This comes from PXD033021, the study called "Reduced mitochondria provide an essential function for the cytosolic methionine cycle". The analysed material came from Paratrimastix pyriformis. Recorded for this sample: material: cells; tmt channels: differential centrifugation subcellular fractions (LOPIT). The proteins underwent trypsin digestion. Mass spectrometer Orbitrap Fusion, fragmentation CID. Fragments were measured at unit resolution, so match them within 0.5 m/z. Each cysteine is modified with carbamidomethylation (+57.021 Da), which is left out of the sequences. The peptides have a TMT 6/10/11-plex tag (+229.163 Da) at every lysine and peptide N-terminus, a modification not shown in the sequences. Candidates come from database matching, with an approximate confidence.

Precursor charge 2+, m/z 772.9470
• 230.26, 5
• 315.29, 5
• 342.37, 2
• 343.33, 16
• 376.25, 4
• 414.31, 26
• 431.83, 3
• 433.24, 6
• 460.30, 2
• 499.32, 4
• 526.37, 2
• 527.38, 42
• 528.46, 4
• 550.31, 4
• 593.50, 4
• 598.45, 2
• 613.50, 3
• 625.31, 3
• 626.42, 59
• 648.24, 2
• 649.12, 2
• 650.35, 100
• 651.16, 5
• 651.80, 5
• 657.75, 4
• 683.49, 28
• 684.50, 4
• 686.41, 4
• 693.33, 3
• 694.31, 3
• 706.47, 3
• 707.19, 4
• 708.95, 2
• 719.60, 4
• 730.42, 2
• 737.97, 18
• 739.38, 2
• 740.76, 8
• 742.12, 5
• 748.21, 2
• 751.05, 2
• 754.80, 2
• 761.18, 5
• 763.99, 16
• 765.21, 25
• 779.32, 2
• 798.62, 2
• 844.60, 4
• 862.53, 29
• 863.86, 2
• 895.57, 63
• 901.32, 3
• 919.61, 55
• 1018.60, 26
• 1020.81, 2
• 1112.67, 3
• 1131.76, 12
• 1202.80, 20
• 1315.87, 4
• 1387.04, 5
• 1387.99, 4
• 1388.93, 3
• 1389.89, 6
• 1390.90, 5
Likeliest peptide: IALVGPN(deam)GCGK
Certainty: secure
Could also be: none in contention
Calculated mass: 1543.8798 Da
Error: -0.2 ppm
Backbone bonds with an ion: 9 of 10
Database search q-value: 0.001
Organism: Paratrimastix pyriformis
Neutral mass: 1543.879 Da
Order not shown by the fragments: G8-C9
Fragment ions: {"y1": 376.25, "y2": 433.24, "y4": 650.35, "y5": 765.21, "y6": 862.53, "y6++": 431.83, "y7": 919.61, "y7++": 460.30, "y8": 1018.60, "y9": 1131.76, "y10": 1202.80, "b1": 343.33, "b2": 414.31, "b3": 527.38, "b4": 626.42, "b5": 683.49, "b7": 895.57, "b9": 1112.67, "a1": 315.29, "a3": 499.32, "a4": 598.45, "p-H2O++": 763.99, "b3 M+1": 528.46, "y4 M+1": 651.16, "b5 M+1": 684.50}